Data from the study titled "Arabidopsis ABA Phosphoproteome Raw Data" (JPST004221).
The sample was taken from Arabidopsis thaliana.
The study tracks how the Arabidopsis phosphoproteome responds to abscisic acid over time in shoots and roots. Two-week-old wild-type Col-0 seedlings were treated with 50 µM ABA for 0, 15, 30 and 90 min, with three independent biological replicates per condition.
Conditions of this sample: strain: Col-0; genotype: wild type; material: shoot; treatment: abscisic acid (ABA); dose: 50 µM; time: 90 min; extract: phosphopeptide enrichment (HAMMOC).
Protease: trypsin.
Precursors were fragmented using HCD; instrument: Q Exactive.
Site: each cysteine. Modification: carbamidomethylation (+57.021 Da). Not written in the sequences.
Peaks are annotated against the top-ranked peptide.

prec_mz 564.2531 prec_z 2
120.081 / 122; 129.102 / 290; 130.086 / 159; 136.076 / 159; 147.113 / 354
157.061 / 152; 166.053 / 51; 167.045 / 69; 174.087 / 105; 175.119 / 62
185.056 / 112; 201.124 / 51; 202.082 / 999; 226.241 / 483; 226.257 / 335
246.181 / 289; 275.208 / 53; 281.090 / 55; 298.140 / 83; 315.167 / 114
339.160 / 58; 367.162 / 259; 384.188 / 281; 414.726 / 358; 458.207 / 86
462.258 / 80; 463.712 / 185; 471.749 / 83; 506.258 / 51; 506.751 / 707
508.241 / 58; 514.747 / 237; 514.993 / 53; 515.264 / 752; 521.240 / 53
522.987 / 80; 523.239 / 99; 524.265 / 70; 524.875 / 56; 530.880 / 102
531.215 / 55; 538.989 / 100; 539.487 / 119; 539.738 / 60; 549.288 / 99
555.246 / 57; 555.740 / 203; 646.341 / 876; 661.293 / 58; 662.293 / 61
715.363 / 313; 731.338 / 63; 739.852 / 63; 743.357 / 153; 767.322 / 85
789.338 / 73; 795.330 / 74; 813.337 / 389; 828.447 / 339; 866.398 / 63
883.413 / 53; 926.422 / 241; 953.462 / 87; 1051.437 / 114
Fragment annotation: 147.113 [y1 +K]; 246.181 [y2 +V]; 462.258 [y4 +SE]; 549.288 [y5 +S]; 646.341 [y6 +P]; 813.337 [y7 +S(ph)]; 926.422 [y8 +L]; 463.712 [y8^2+]; 202.082 [b2 +SN]; 315.167 [b3 +L]; 129.102 [y1-H2O]; 130.086 [y1-NH3]; 715.363 [y7-H3PO4]; 795.330 [y7-H2O]; 828.447 [y8-H3PO4]; 414.726 [y8-H3PO4^2+]; 471.749 [y9-H3PO4^2+]; 185.056 [b2-NH3]; 298.140 [b3-NH3]; 384.188 [b4-H3PO4]; 883.413 [b9-H3PO4]; 174.087 [a2]; 515.264 [prec-H3PO4^2+]; 555.246 [prec-H2O^2+]; 555.740 [prec-NH3^2+]; 281.090 [int(LS(ph))]
Rank 1: SNLS(ph)PSSEVK
Certainty: very strong
Error: +0.8 ppm
Matched intensity: 60%
Bond coverage: 7 of 9
Observed mass: 1126.492 Da
Order taken from the database: S1-N2, S7-E8